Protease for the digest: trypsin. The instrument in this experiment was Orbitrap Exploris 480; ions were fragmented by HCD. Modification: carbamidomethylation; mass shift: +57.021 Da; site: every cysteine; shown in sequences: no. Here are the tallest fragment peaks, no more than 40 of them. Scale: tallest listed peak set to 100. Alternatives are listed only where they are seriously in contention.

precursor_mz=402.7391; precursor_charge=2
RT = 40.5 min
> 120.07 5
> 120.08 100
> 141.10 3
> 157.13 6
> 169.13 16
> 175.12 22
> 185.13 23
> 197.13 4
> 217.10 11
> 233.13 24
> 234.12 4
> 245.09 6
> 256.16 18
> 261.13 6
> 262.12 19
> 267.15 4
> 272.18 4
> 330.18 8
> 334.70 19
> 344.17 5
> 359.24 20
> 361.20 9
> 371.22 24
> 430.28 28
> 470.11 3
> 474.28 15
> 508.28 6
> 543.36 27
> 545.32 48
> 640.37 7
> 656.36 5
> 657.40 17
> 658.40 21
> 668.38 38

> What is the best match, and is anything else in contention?
- FNLAALR, probability 99%

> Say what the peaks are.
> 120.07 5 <?>
> 120.08 100 <imm(F)>
> 141.10 3 <?>
> 157.13 6 <int. LA-CO>
> 169.13 16 <?>
> 175.12 22 <y1>
> 185.13 23 <int. LA>
> 197.13 4 <?>
> 217.10 11 <?>
> 233.13 24 <?>
> 234.12 4 <a2>
> 245.09 6 <b2-NH3>
> 256.16 18 <int. LAA>
> 261.13 6 <?>
> 262.12 19 <b2>
> 267.15 4 <?>
> 272.18 4 <y5²⁺>
> 330.18 8 <?>
> 334.70 19 <?>
> 344.17 5 <?>
> 359.24 20 <y3>
> 361.20 9 <?>
> 371.22 24 <?>
> 430.28 28 <y4>
> 470.11 3 <?>
> 474.28 15 <?>
> 508.28 6 <?>
> 543.36 27 <y5>
> 545.32 48 <?>
> 640.37 7 <y6-NH3>
> 656.36 5 <?>
> 657.40 17 <y6>
> 658.40 21 <?>
> 668.38 38 <?>

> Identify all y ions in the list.
y1, y3, y4, y5 and y6.

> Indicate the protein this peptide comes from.
Exportin-T (CELE_T16G12.6, Q22529), residues 938 to 944.

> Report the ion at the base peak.
The annotation at m/z 120.08 is imm(F), which stands for the immonium ion of phenylalanine.